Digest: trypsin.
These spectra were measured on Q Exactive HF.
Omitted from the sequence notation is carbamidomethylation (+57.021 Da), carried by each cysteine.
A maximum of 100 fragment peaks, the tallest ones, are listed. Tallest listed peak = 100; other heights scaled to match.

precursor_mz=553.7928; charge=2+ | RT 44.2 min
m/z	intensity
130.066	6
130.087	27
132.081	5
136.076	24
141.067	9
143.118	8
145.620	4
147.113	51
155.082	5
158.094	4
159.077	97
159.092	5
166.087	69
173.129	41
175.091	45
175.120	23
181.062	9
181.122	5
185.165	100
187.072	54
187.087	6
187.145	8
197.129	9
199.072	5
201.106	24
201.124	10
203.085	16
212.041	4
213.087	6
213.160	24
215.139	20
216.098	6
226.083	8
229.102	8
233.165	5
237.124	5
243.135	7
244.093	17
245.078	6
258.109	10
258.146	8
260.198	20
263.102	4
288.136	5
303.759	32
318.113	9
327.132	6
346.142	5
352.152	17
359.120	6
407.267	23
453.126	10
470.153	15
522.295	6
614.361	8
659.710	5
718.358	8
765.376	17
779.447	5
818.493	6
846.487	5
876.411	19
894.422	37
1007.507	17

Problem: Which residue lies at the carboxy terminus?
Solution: Lysine, symbol K.

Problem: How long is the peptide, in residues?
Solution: Number of residues: 9.

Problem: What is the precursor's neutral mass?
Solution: 1105.571 Da, i.e. (m/z − 1.00728) × 2.

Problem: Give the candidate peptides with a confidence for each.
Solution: VLENEDFLK
Confidence in the match: 99%

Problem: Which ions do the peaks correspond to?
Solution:
130.087,y1-NH3
147.113,y1
185.165,a2
213.160,b2
260.198,y2
359.120,internal NED
407.267,y3
522.295,y4
765.376,y6
876.411,y7-H2O
894.422,y7
1007.507,y8

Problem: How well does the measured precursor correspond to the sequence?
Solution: Referenced to the computed m/z of 553.7900, the error is +5.0 ppm.

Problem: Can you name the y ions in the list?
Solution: y1, y2, y3, y4, y6, y7 and y8.

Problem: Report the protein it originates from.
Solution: Peptidyl arginine deiminase 4 (PADI4, A0A5F5PY95), residues 313 to 321.

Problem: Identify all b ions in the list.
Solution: b2.